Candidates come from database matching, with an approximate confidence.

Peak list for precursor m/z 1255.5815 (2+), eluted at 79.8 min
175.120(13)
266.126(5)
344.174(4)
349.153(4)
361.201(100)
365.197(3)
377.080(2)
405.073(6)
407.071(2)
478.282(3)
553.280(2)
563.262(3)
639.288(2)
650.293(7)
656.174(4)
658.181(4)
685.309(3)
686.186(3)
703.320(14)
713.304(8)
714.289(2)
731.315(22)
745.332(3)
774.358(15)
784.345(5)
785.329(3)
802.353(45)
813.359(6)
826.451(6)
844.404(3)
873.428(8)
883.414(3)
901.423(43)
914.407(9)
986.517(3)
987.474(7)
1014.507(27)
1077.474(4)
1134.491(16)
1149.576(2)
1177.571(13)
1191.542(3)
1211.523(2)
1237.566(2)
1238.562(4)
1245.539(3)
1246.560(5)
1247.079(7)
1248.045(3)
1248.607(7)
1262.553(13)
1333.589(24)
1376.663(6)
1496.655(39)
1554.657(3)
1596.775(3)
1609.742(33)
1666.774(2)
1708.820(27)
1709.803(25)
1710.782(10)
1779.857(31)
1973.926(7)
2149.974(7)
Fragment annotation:
175.120: y1 +R
361.201: y2 +W
563.262: y4 +SD
650.293: y5 +S
813.359: y6 +Y
914.407: y7 +T
1077.474: y8 +Y
1134.491: y9 +G
1262.553: y10 +Q
1333.589: y11 +A
1496.655: y12 +Y
1609.742: y13 +I
1708.820: y14 +V
1779.857: y15 +A
1973.926: y16 +H[Carbamidomethyl]
987.474: y16^2
349.153: b3 +YGQ
731.315: b6 +STH[Carbamidomethyl]
802.353: b7 +A
901.423: b8 +V
1014.507: b9 +I
1177.571: b10 +Y
1248.607: b11 +A
1376.663: b12 +Q
2149.974: b19
344.174: y2-NH3
713.304: b6-H2O
714.289: b6-NH3
784.345: b7-H2O
785.329: b7-NH3
883.414: b8-H2O
703.320: a6
774.358: a7
873.428: a8
986.517: a9
1149.576: a10
1247.079: prec-NH3^2
266.126: H[Carbamidomethyl]A internal
365.197: H[Carbamidomethyl]AV internal
478.282: H[Carbamidomethyl]AVI internal
Top hit: YGQSTH[Carbamidomethyl]AVIYAQGYTYSSDWR
Match confidence: probable
Modified residues: carbamidomethylation on H6 | Precursor mass error: +7.4 ppm | Share of listed intensity explained: 85% | Bonds covered: 16 of 20 | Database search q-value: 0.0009 | Observed mass: 2509.148 Da | Stretches of unproven order: Y1-Q3, S4-T5, S18-D19

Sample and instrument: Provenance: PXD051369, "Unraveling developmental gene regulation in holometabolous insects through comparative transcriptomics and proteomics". Material from Bombyx mori was analysed. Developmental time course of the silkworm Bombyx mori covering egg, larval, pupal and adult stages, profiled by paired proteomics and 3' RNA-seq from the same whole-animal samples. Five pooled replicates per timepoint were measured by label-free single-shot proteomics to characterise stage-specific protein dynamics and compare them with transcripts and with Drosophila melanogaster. Recorded for this sample: material: whole animal; time: egg, freshly laid (white); stage: egg. Enzyme used for proteolysis: trypsin. Data were collected with HCD fragmentation on Orbitrap Exploris 480.